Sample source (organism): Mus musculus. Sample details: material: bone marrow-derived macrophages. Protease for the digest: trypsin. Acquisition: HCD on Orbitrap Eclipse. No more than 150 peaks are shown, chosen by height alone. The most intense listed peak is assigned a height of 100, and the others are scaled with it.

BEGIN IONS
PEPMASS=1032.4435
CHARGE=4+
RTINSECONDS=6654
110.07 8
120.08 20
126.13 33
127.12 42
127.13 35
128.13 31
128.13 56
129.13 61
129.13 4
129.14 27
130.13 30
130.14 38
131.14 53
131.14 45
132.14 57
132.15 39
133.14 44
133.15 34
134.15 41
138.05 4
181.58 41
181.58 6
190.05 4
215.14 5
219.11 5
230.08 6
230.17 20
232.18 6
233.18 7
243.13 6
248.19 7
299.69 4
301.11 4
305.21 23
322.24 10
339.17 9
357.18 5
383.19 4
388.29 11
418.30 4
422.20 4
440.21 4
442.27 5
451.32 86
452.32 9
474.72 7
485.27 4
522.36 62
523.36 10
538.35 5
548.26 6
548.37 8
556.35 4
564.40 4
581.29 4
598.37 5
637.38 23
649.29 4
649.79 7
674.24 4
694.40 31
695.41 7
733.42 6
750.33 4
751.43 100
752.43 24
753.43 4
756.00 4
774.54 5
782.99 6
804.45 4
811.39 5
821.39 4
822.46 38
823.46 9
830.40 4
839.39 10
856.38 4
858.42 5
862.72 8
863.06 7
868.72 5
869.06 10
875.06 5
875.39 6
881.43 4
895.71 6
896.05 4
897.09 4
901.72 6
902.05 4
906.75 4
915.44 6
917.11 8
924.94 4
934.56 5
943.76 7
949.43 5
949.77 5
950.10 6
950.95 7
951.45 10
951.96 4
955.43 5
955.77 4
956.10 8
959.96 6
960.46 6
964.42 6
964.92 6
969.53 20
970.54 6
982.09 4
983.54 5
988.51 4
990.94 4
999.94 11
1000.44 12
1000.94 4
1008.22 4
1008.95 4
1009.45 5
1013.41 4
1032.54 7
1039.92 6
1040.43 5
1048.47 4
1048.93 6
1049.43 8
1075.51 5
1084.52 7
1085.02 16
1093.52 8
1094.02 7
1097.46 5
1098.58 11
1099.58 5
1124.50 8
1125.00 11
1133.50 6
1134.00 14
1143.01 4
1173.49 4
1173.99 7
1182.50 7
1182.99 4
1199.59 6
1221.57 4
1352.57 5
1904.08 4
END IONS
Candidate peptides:
- [TMTpro]-HRS[Phospho]NS[Phospho]FSDEREFS[Phospho]APST[Phospho]PTGTLEFAGGDAK[TMTpro]: 45%
- [TMTpro]-HRS[Phospho]NS[Phospho]FSDEREFS[Phospho]APS[Phospho]TPTGTLEFAGGDAK[TMTpro]: 20%
- [TMTpro]-HRS[Phospho]NS[Phospho]FSDEREFS[Phospho]APSTPT[Phospho]GTLEFAGGDAK[TMTpro]: 10%
- [TMTpro]-HRS[Phospho]NS[Phospho]FSDEREFS[Phospho]APSTPTGT[Phospho]LEFAGGDAK[TMTpro]: 5%
- other: 20%
Observed mass: 4125.745 Da
Peak labels under the best match:
immonium H	110.07
immonium F	120.08
reporter ion	126.13
reporter ion	127.12
reporter ion	127.13
reporter ion	128.13
reporter ion	128.13
reporter ion	129.13
reporter ion	129.13
reporter ion	129.14
reporter ion	130.13
reporter ion	130.14
reporter ion	131.14
reporter ion	131.14
reporter ion	132.14
reporter ion	132.15
reporter ion	133.14
reporter ion	133.15
reporter ion	134.15
int. TL	215.14
int. FA	219.11
int. GGD	230.08
int. LE	243.13
b2(2+)	299.69
int. AGGD	301.11
tag ion	305.21
int. PTGT	357.18
b3(2+)	383.19
b4(2+)	440.21
b1	442.27
y1	451.32
y1 isotope	452.32
b5-H3PO4(2+)	474.72
y7(2+)	485.27
y2	522.36
y2 isotope	523.36
b6-H3PO4(2+)	548.26
b2	598.37
y3	637.38
b8-H3PO4(2+)	649.29
y4	694.40
y4 isotope	695.41
y5-H2O	733.42
y5	751.43
y5 isotope	752.43
y5 2nd isotope	753.43
y6-H2O	804.45
y6	822.46
y6 isotope	823.46
b11-H3PO4(2+)	856.38
y7	969.53
y7 isotope	970.54
b13-H3PO4(2+)	1013.41
b14-H3PO4(2+)	1048.93
b14-H3PO4(2+) isotope	1049.43
b15-H3PO4(2+)	1097.46
y8	1098.58
y8 isotope	1099.58